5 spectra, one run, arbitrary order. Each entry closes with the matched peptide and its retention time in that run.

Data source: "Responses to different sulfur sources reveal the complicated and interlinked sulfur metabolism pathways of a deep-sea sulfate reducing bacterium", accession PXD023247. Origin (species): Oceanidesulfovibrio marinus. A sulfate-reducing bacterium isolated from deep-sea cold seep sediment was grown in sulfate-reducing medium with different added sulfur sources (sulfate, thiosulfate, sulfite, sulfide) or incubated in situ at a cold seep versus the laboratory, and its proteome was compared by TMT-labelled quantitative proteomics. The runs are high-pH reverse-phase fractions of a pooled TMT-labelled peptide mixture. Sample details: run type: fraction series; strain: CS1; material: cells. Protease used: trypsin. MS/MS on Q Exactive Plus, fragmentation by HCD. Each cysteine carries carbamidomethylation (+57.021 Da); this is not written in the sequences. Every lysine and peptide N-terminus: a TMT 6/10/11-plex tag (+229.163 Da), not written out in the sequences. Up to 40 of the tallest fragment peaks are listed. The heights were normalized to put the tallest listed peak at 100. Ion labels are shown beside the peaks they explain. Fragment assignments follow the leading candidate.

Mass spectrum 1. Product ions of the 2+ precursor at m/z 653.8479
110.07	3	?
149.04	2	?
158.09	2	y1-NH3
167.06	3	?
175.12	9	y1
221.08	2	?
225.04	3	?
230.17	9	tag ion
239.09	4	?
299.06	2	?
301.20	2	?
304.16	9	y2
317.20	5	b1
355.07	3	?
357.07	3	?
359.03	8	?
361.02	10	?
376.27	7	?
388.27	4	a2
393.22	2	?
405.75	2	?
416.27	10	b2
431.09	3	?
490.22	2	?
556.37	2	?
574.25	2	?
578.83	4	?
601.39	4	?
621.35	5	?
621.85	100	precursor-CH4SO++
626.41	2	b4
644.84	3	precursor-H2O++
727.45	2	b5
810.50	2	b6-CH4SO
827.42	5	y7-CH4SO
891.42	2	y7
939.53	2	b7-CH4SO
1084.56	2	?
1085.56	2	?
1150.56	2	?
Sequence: SVPLTM(ox)EER [confident]
RT (min): 20.7

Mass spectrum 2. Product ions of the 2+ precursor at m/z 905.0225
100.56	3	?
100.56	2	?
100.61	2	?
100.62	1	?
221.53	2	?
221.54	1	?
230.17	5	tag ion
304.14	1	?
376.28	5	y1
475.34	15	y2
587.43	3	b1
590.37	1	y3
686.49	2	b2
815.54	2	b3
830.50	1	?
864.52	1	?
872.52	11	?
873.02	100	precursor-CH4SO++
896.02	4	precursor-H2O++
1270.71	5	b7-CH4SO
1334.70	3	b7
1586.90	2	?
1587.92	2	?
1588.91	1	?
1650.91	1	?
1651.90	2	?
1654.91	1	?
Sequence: KVEQEM(ox)DVK [confident]
RT (min): 16.9

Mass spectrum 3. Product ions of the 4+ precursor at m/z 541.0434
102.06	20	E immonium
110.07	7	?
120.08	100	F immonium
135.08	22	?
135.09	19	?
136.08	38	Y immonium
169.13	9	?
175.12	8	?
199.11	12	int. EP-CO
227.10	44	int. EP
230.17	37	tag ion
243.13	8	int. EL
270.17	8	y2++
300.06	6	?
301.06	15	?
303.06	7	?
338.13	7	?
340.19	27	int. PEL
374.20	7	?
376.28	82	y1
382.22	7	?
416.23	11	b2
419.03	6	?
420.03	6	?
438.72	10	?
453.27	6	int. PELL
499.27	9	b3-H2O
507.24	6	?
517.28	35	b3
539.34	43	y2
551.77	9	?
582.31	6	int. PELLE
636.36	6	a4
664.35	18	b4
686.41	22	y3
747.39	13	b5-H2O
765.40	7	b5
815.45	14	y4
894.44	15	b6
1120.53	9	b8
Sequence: GETFTEPELLEFYK [confident]
RT (min): 53.1

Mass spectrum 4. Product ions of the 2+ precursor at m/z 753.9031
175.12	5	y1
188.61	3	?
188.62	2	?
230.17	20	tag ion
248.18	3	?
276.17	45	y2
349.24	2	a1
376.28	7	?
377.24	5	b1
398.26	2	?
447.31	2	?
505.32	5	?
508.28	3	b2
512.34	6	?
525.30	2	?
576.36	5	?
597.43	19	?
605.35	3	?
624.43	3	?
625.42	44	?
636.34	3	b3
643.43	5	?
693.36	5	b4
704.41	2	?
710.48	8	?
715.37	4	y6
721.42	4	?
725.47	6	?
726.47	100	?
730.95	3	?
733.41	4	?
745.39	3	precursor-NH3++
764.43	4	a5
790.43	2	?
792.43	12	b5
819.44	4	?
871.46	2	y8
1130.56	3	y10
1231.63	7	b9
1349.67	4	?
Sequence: FMQGVPINDTR [confident]
RT (min): 35.8

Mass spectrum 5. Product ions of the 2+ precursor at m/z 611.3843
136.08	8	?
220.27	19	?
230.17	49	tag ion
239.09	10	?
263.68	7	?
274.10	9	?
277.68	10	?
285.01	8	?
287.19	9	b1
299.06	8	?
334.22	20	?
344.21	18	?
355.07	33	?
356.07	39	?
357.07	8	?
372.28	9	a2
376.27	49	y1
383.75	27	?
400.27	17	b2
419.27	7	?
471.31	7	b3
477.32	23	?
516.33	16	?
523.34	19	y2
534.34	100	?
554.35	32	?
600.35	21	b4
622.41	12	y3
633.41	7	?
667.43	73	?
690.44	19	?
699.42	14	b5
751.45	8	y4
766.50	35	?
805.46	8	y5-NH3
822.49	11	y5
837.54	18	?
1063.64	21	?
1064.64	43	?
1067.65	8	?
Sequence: GLAEVFK [confident]
Probable second peptide in the scan: NPLLVASTDGVGTK, charge 3, m/z 610.70; its peaks: 477.32 (y2), 534.34 (y3), 554.35 (b3), 633.41 (y4), 667.43 (b4), 690.44 (y5), 766.50 (b5), 837.54 (b6)
RT (min): 41.0